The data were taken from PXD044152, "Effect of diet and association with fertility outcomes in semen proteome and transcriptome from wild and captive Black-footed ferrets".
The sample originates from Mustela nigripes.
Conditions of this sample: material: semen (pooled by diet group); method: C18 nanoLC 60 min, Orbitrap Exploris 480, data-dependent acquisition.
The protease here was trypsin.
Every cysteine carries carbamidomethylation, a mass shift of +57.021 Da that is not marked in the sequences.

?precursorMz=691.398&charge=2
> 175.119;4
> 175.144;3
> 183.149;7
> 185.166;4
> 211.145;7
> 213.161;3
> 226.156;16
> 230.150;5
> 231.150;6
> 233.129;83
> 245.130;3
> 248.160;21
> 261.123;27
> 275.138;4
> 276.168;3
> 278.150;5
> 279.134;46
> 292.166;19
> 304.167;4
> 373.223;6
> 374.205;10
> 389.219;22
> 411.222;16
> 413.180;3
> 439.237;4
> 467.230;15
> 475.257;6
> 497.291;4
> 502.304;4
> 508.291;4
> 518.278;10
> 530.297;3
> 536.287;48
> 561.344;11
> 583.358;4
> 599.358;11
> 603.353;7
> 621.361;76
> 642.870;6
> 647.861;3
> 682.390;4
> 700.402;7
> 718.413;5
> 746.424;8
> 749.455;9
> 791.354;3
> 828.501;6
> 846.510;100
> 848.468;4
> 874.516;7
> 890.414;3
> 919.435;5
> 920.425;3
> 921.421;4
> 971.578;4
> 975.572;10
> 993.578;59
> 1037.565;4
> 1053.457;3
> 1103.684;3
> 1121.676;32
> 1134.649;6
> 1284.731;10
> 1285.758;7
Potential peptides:
  PYKFPKPLYTK 99%
Chemical formula: C70H104N14O15
Monoisotopic mass: 1380.7806 Da
Bonds covered: 8 of 10
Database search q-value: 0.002
Measured neutral mass: 1380.781 Da
Peptide ends: one end was not made by the enzyme
Stretches of unproven order: P7-L8, T10-K11
Identified fragments: [(183.149, "internal-PL-CO"), (211.145, "internal-PL"), (226.156, "internal-PK"), (230.150, "y2-H2O"), (233.129, "a2"), (245.130, "internal-FP"), (248.160, "y2"), (261.123, "b2"), (292.166, "internal-YK"), (373.223, "internal-KFP"), (374.205, "internal-PLY"), (389.219, "b3"), (411.222, "y3"), (439.237, "internal-YKF"), (475.257, "internal-PLYT"), (497.291, "y8++"), (502.304, "internal-KPLY"), (508.291, "a4"), (518.278, "b4-H2O"), (536.287, "b4"), (561.344, "y9++"), (599.358, "internal-PKPLY"), (603.353, "y5-H2O"), (621.361, "y5"), (642.870, "y10++"), (682.390, "parent-H2O++"), (700.402, "internal-PKPLYT"), (749.455, "y6"), (828.501, "y7-H2O"), (846.510, "y7"), (971.578, "b8"), (975.572, "y8-H2O"), (993.578, "y8"), (1121.676, "y9"), (1134.649, "b9"), (1284.731, "y10")]